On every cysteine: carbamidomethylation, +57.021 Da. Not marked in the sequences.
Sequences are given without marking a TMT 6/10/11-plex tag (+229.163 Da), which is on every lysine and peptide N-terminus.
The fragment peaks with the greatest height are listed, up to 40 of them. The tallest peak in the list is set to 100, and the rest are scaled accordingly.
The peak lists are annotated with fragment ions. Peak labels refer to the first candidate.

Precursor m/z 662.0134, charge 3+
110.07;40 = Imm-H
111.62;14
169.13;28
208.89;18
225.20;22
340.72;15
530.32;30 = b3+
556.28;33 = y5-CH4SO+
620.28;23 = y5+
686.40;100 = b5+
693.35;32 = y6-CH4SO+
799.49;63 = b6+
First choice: AQTVGLPVTMHSPNM(ox)R [likely, 80%] or AQTVGLPVTM(ox)HSPNMR [unlikely, 10%]
Positional isomers that this scan does not fully resolve.
From protein: Serine/threonine-protein kinase SIK2 (SIK2, Q9H0K1)
Position in protein: 368-383
Neutral mass: 1983.018 Da

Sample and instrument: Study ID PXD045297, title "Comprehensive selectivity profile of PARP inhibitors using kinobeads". The material is from Homo sapiens. The proteins were cleaved with trypsin.